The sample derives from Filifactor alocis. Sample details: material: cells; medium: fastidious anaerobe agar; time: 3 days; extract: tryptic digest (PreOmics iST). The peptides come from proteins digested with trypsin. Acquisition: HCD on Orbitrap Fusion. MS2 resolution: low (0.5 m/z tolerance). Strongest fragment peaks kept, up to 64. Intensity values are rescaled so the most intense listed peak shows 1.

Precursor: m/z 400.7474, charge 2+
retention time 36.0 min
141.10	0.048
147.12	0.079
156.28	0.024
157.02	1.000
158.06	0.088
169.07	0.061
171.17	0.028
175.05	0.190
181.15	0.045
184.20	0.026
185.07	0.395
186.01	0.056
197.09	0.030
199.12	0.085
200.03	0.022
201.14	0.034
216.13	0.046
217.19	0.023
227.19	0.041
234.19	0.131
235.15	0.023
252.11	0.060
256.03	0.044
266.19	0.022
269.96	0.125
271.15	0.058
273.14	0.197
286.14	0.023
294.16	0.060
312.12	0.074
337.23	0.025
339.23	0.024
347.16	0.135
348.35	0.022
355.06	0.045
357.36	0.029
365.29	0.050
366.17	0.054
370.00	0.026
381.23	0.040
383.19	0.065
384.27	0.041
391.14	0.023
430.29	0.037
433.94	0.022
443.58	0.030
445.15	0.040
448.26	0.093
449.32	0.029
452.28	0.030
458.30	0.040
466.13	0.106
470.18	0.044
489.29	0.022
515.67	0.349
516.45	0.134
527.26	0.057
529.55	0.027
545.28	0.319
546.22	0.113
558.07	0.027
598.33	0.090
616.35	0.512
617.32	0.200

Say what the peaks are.
147.12 [y1]; 157.02 [a2]; 185.07 [b2]; 234.19 [y2]; 273.14 [y5^2]; 347.16 [y3]; 430.29 [y4-H2O]; 448.26 [y4]; 449.32 [y4 iso1]; 527.26 [y5-H2O]; 545.28 [y5]; 546.22 [y5 iso1]; 598.33 [y6-H2O]; 616.35 [y6]; 617.32 [y6 iso1]

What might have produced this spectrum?
AIAPTLSK
Confidence: confident, 99%

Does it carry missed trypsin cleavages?
There are none.

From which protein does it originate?
Arginine biosynthesis bifunctional protein ArgJ (argJ, D6GTX8), residues 137 to 144.

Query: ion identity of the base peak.
It is a2 at m/z 157.02: the first 2 residues (AI), charge 1+, minus CO.

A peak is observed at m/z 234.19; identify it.
The peak at m/z 234.19 is the ion y2, which here means the last 2 residues (SK), charge 1+.